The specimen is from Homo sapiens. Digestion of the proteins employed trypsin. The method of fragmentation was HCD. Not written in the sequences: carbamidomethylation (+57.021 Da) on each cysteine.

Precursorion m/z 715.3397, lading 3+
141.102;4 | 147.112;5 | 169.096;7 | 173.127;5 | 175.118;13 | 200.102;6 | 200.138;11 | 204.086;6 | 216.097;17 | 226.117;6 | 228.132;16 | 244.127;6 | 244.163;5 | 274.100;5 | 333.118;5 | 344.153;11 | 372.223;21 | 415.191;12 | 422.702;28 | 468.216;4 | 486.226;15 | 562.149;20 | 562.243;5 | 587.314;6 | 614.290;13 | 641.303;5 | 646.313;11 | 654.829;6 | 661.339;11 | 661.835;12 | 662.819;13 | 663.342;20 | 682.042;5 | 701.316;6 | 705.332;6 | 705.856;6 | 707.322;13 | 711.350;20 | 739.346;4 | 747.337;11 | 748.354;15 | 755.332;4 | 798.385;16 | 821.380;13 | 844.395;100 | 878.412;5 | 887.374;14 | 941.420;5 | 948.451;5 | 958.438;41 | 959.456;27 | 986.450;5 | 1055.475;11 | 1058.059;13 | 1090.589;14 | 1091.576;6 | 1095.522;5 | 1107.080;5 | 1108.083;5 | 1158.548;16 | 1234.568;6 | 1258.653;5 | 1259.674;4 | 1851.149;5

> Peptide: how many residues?
20 residues in total.

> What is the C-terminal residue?
The residue is lysine (K).

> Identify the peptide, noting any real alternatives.
SQQAAQSADVSLNPCNTPQK, probability 0.99

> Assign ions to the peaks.
147.112	y1
200.102	internal QA
216.097	b2
226.117	internal PQ
228.132	y4-H2O^2
274.100	internal SAD
344.153	b3
372.223	y3
415.191	b4
422.702	y7^2
468.216	b5-H2O
486.226	b5
587.314	y5
614.290	b6
701.316	b7
747.337	y6
755.332	b8-NH3
821.380	y15-NH3^2
844.395	y7
887.374	b9
941.420	y8-NH3
958.438	y8
986.450	b10
1055.475	b11-H2O
1158.548	y10

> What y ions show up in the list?
y1, y3, y5, y6, y7, y8 and y10.